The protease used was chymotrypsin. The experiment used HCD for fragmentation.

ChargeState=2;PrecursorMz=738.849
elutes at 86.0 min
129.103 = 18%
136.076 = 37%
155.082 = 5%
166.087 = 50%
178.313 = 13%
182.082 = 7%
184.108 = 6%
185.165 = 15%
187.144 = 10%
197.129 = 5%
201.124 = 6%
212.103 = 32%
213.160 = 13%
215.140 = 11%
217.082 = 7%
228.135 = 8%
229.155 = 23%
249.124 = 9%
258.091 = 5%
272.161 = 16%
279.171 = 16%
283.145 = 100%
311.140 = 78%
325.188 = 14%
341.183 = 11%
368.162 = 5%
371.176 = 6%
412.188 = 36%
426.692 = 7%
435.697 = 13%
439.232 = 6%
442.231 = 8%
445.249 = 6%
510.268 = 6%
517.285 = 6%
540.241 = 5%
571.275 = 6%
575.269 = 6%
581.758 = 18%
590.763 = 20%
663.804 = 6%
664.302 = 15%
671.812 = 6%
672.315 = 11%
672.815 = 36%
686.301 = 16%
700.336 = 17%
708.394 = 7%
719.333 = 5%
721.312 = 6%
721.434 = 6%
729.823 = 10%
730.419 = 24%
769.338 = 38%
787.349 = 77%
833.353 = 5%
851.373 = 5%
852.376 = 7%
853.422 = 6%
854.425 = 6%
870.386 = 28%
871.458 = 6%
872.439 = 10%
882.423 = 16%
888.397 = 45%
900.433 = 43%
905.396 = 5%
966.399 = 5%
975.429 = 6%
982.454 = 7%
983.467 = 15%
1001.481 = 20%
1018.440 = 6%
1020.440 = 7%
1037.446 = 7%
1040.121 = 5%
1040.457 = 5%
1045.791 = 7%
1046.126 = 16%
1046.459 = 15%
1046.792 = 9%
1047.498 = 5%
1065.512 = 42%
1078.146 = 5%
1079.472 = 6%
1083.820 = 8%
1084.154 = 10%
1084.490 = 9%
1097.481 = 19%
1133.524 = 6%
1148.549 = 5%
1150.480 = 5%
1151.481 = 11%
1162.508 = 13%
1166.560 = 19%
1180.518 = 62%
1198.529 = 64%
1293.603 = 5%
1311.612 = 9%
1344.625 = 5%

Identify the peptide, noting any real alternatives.
1) YFTPN(deam)KTEDTIF - 90%

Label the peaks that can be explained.
166.087: y1
279.171: y2
1065.512: y9
1166.560: y10
311.140: b2
412.188: b3
982.454: b8
1097.481: b9
1198.529: b10
1311.612: b11
1047.498: y9-18
1148.549: y10-18
575.269: y10-17(2+)
1079.472: b9-18
540.241: b9-18(2+)
1180.518: b10-18
590.763: b10-18(2+)
1293.603: b11-18
283.145: a2
341.183: internal PN(deam)K
442.231: internal TPN(deam)K
571.275: internal PN(deam)KTE
686.301: internal PN(deam)KTED
136.076: Y immonium

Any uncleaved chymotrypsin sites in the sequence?
Total missed: 2 (after Y1 and F2).

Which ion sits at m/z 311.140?
m/z 311.140 is b2: the first 2 residues (YF), charge 1+.

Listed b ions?
b2, b3, b8, b9, b10 and b11.

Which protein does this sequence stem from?
Alpha-1-acid glycoprotein 2 (ORM2, P19652), residues 68 to 79 (shared; other genes: 1).